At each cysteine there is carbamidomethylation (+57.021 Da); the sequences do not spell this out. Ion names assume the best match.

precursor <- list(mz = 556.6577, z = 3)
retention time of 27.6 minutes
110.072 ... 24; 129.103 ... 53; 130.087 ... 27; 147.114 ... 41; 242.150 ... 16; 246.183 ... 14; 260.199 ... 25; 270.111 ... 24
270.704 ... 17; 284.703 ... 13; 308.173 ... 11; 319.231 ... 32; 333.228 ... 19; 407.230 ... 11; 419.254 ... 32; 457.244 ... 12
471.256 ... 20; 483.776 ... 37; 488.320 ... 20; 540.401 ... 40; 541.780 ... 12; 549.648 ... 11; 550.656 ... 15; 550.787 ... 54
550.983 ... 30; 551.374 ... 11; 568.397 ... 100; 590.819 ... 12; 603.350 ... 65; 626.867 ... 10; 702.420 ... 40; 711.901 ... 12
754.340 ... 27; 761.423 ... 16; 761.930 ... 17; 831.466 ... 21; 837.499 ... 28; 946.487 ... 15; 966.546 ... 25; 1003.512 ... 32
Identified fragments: 147.114 (y1 +K), 246.183 (y2 +V), 488.320 (y4 +NK), 603.350 (y5 +D), 702.420 (y6 +V), 831.466 (y7 +E), 946.487 (y8 +D), 1003.512 (y9 +G), 550.787 (y10++ +P), 568.397 (b5), 284.703 (b5++), 333.228 (b6++ +P), 837.499 (b8 +GD), 419.254 (b8++), 966.546 (b9 +E), 483.776 (b9++), 590.819 (b11++ +VD), 711.901 (b13++ +NK), 761.423 (b14++ +V), 129.103 (y1-H2O), 130.087 (y1-NH3), 407.230 (y7-H2O++), 541.780 (y10-H2O++), 551.374 (b5-NH3), 540.401 (a5), 550.656 (precursor-H2O+++), 550.983 (precursor-NH3+++), 270.111 (internal PGD), 457.244 (internal VDNK), 761.930 (b14++ 13C)
Top hit: KRLGLPGDEVDNKVK [99%]
Bonds covered: 9 of 14; Source protein: DNA-dependent protein kinase catalytic subunit (PRKDC, P78527); Protein's organism: Homo sapiens

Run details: Sample: Homo sapiens. Conditions of this sample: extract: whole proteome; method: triplex SILAC (light/medium/heavy), basic reversed-phase fractionation, Q Exactive; silac mix: light DMSO, medium lenalidomide 1 uM, heavy lenalidomide 10 uM; fraction: 20. The digesting enzyme was trypsin. Fragmentation by HCD.